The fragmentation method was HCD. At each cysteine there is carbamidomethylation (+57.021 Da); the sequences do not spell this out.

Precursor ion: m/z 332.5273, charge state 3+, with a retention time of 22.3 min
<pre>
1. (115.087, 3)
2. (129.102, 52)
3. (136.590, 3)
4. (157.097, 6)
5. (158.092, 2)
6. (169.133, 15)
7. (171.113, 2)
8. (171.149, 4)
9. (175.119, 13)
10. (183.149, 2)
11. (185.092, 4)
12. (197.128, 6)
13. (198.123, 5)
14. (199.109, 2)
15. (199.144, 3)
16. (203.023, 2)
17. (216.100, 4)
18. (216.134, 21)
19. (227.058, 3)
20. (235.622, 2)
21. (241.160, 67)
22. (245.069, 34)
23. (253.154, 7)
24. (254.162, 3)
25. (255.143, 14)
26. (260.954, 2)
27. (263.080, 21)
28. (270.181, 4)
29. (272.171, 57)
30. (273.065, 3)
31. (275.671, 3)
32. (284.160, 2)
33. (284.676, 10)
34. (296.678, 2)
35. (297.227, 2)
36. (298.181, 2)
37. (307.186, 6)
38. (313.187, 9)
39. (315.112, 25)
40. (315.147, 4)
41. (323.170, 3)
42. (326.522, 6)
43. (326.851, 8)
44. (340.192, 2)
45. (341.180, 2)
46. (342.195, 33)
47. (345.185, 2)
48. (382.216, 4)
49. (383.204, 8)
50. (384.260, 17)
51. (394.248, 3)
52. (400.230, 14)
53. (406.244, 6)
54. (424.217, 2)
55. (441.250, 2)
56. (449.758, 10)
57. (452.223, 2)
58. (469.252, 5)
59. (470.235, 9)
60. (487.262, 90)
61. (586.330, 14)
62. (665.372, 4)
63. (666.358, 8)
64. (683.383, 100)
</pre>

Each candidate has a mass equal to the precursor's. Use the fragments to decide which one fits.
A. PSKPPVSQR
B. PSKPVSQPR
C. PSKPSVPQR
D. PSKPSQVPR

Option B.

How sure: near certain
Fragment assignments: 175.119: y1, 272.171: y2, 136.590: y2++, 400.230: y3, 487.262: y4, 586.330: y5, 683.383: y6, 342.195: y6++, 406.244: y7++, 449.758: y8++, 185.092: b2, 313.187: b3, 157.097: b3++, 158.092: y1-NH3, 254.162: y2-H2O, 255.143: y2-NH3, 383.204: y3-NH3, 469.252: y4-H2O, 470.235: y4-NH3, 235.622: y4-NH3++, 665.372: y6-H2O, 666.358: y6-NH3, 441.250: y8-NH3++, 326.522: precursor-H2O+++, 326.851: precursor-NH3+++, 169.133: int(PV-CO), 197.128: int(PV), 198.123: int(SK-H2O), 216.134: int(SK), 284.160: int(PVS)